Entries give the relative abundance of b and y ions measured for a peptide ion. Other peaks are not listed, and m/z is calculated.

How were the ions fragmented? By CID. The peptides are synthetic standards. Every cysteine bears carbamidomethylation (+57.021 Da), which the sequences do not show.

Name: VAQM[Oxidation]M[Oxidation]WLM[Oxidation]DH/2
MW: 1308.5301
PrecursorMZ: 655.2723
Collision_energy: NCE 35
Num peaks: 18
271.104 10 y2
299.171 7 b3
418.139 44 y3
432.673 3 y6^2
446.207 10 b4
506.190 7 y7^2
531.223 41 y4
570.220 100 y8^2
593.242 15 b5
605.738 58 y9^2
717.302 30 y5
779.321 15 b6
864.338 26 y6
892.406 23 b7
1011.373 32 y7
1039.441 8 b8
1139.432 3 y8
1154.468 8 b9

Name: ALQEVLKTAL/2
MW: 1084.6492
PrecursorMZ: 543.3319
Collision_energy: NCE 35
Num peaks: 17
185.128 6 b2
203.139 9 y2
304.187 22 y3
313.187 16 b3
391.742 5 b7^2
432.282 58 y4
442.230 52 b4
451.271 55 y8^2
477.785 100 b9^2
507.813 4 y9^2
644.434 18 y6
654.382 58 b6
773.477 27 y7
782.477 22 b7
883.525 26 b8
901.535 9 y8
954.562 64 b9

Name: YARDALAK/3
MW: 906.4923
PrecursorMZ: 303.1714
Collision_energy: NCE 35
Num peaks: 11
147.113 3 y1
218.150 12 y2
235.108 6 b2
253.622 9 b4^2
259.153 6 y5^2
289.140 12 b5^2
331.234 31 y3
337.203 31 y6^2
345.682 3 b6^2
372.722 100 y7^2
402.271 3 y4